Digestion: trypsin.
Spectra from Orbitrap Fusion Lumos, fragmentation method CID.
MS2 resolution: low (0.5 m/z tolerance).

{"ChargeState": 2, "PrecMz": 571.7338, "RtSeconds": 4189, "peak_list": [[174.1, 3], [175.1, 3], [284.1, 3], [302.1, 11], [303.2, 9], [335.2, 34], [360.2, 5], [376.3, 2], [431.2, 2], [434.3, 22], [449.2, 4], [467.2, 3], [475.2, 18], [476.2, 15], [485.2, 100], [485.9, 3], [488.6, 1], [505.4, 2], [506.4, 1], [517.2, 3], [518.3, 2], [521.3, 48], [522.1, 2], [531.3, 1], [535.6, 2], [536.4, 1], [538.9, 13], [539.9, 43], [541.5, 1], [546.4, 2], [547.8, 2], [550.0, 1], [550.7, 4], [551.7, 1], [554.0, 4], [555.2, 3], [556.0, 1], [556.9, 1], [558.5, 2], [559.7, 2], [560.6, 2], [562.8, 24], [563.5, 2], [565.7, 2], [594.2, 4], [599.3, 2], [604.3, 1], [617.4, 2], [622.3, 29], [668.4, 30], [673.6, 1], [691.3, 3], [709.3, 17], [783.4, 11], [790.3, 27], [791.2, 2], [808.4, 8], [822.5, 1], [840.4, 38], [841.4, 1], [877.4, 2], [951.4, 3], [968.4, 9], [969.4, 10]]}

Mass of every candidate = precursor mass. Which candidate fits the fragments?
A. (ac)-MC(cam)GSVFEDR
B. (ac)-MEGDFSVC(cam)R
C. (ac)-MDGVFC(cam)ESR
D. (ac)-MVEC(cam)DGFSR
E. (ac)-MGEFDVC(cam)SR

Chosen: B ((ac)-MEGDFSVC(cam)R). Counting the matched b and y ions gives 7 for A, 17 for B, 6 for C, 5 for D and 9 for E.

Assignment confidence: 0.99
Annotation:
mz,ion
174.1,b1
175.1,y1
303.2,b2
335.2,y2
360.2,b3
434.3,y3
475.2,b4
485.2,y8++
521.3,y4
522.1,y4 iso1
562.8,prec-H2O++
622.3,b5
668.4,y5
691.3,b6-H2O
709.3,b6
783.4,y6
790.3,b7-H2O
791.2,b7-H2O iso1
808.4,b7
840.4,y7
841.4,y7 iso1
951.4,y8-H2O
968.4,b8
969.4,y8